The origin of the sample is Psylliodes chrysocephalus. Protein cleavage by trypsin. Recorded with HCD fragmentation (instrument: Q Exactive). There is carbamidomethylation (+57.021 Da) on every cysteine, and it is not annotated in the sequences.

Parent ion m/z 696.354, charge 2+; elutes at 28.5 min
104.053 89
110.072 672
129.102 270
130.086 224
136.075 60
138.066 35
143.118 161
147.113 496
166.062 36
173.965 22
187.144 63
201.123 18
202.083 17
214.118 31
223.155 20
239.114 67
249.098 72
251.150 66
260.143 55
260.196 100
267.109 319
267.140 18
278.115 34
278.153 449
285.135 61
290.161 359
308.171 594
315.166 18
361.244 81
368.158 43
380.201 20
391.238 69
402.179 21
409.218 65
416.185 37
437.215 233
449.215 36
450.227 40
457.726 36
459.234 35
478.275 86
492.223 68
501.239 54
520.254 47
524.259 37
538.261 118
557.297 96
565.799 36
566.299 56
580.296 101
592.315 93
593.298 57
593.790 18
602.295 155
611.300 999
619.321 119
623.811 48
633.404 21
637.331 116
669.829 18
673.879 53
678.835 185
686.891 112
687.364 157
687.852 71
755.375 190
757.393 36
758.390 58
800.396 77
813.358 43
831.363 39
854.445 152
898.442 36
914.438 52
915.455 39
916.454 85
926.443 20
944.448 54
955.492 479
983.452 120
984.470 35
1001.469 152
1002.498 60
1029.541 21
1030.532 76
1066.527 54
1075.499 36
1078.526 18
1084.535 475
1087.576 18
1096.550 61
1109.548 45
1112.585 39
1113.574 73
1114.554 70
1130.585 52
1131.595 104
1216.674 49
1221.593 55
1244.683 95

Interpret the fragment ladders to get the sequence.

For precursor m/z 696.354 and charge 2+: neutral mass 1390.693 Da.

We read the y series from the C-terminus, starting from water plus a proton (19.018):
y1 147.113: +128.095 = K
y2 278.153: +131.040 = M
y3 391.238: +113.085 = L/I
y4 478.275: +87.037 = S
y5 592.315: +114.040 = N
y6 755.375: +163.060 = Y
y7 854.445: +99.070 = V
y8 955.492: +101.047 = T
y9 1084.535: +129.043 = E
y10 1221.593: +137.058 = H
How far from the last y ion to MH+? 170.11 = a gap that could be A + V, or G + L/I

b ladder, read from the N-terminal end, beginning with a proton (1.007):
b(n) 308.171: +307.164 = a stretch of undetermined residues
b(n) 437.215: +129.044 = E
b(n) 538.261: +101.046 = T
b(n) 637.331: +99.070 = V
b(n) 800.396: +163.065 = Y
b(n) 914.438: +114.042 = N
b(n) 1001.469: +87.031 = S
b(n) 1114.554: +113.085 = L/I
Last b ion to whole peptide (MH+, less water): 259.14 = a gap that could be K + M

Reading, N- to C-terminus: [gap 170.11]HETVYNSLMK (unresolved stretches are given as masses). L is written for L/I.

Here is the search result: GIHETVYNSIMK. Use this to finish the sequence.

Gap 170.11 -> GI (170.106)
Total: 1390.691 Da calculated, 1390.693 Da from the precursor.

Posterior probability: 99%
Fragment ions: 147.113 is y(1); 278.153 is y(2); 391.238 is y(3); 478.275 is y(4); 592.315 is y(5); 755.375 is y(6); 854.445 is y(7); 955.492 is y(8); 1084.535 is y(9); 1221.593 is y(10); 611.300 is y(10) 2+; 308.171 is b(3); 437.215 is b(4); 538.261 is b(5); 637.331 is b(6); 800.396 is b(7); 914.438 is b(8); 457.726 is b(8) 2+; 1001.469 is b(9); 501.239 is b(9) 2+; 1114.554 is b(10); 129.102 is y(1)-H2O; 130.086 is y(1)-NH3; 260.143 is y(2)-H2O; 1066.527 is y(9)-H2O; 602.295 is y(10)-H2O 2+; 290.161 is b(3)-H2O; 520.254 is b(5)-H2O; 619.321 is b(6)-H2O; 983.452 is b(9)-H2O; 1096.550 is b(10)-H2O; 143.118 is a(2); 409.218 is a(4); 201.123 is TV internal; 202.083 is NS internal; 223.155 is IH-CO internal; 239.114 is HE-CO internal; 249.098 is HE-H2O internal; 251.150 is IH internal; 267.109 is HE internal; 278.115 is YN internal; 315.166 is NSI internal; 368.158 is HET internal; 104.053 is imm(M); 110.072 is imm(H); 136.075 is imm(Y)